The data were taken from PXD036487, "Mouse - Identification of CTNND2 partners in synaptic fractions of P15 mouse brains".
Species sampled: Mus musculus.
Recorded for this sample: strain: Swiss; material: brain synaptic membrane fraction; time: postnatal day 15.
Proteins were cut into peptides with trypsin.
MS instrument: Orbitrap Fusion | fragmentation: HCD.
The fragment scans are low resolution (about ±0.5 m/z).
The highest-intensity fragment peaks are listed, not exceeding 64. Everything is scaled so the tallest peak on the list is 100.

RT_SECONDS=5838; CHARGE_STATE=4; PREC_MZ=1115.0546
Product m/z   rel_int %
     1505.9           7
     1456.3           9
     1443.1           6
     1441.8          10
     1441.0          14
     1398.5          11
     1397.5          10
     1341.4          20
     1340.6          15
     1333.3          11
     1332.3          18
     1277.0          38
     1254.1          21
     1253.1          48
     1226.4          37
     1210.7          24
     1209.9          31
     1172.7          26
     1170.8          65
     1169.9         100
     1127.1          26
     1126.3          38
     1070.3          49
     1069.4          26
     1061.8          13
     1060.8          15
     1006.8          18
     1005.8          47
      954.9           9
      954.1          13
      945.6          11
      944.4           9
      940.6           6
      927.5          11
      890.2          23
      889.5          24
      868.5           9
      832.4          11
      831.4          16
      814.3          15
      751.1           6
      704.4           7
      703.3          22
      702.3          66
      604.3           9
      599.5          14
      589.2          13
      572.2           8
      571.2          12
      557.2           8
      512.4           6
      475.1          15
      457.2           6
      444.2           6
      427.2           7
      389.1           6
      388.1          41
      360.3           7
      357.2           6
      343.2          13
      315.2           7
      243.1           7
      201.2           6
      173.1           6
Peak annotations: {"343.2": "y3", "599.5": "y5", "868.5": "y8", "604.3": "y11++", "954.1": "y18++", "1005.8": "y19++", "1069.4": "y20++", "1126.3": "y21++", "751.1": "y21+++", "1169.9": "y22++", "1226.4": "y23++", "1277.0": "y24++", "1397.5": "y26++", "1441.0": "y27++", "1209.9": "y33+++", "1253.1": "y34+++", "388.1": "b3", "475.1": "b4", "589.2": "b5", "702.3": "b6", "831.4": "b7", "944.4": "b8", "457.2": "b4-H2O", "571.2": "b5-H2O", "814.3": "b7-NH3", "927.5": "b8-NH3", "360.3": "a3", "889.5": "y17++ or b15++", "1060.8": "y20-H2O++ or b18++", "1340.6": "b23++ or y25++", "389.1": "b3 13C", "703.3": "b6 13C", "832.4": "b7 13C"}
Candidate: (pyro)-QYLSNLELEMDEESLQTLSLQCEPATSTLPKNPGDKKPVK, probability 99%
Theoretical neutral mass: 4456.2029 Da | Precursor error: -3.1 ppm | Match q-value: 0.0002 | Species: Mus musculus | Measured neutral mass: 4456.189 Da